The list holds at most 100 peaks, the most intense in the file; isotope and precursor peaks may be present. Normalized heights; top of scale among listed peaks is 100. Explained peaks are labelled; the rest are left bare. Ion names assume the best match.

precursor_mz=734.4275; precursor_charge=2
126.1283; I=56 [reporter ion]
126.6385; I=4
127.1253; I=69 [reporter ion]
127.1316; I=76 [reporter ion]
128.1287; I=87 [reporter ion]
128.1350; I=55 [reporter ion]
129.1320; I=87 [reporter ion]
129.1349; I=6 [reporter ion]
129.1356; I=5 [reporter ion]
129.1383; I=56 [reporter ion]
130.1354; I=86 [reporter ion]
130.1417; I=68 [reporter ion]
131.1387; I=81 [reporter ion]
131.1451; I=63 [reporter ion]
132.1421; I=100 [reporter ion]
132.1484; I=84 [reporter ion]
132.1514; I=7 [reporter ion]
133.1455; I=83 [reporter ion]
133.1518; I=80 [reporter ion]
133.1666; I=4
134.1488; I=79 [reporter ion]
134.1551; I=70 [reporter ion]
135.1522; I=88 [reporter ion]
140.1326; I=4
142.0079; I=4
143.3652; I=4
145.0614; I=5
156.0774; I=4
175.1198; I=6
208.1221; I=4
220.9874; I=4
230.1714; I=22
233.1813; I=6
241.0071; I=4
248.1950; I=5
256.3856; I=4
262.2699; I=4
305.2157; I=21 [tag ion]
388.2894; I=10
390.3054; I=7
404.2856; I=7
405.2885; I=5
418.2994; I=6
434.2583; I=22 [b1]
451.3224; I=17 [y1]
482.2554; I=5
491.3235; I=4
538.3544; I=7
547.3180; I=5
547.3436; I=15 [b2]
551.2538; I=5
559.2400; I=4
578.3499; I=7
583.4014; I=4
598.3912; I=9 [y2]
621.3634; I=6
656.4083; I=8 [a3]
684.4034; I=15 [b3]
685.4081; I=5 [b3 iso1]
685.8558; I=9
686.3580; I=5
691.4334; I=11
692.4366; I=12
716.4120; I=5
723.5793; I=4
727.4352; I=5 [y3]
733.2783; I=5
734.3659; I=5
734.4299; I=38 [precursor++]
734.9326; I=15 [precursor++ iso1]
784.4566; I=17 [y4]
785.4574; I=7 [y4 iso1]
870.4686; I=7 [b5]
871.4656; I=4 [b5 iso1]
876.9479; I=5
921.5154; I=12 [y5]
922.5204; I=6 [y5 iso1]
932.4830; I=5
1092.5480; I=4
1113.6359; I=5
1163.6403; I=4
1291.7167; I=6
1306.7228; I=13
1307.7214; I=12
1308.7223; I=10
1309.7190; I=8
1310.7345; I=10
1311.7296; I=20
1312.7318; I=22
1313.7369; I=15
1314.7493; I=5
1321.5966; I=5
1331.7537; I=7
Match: [TMTpro]-ELHGEFK[TMTpro]
Match probability: 99%
Other contenders: nothing close
Modifications: a TMTpro tag on the N-terminus and a TMTpro tag on K7
Formula: C55[13C]14H108N12[15N]4O18
Calculated mass: 1466.8379 Da
Error: +1.8 ppm
Explained intensity: 81%
Bonds covered: 6 of 6
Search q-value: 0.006
Source protein: Neuronal membrane glycoprotein M6-b (Gpm6b, P35803)
Neutral mass: 1466.840 Da
Residues the ladder does not order: none

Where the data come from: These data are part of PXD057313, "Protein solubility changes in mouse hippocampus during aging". The specimen is from Mus musculus. Sample details: run type: fraction series; material: hippocampus; fraction: 40. Protease used: trypsin. The peptide ions were fragmented by HCD; the mass spectrometer was Orbitrap Exploris 480.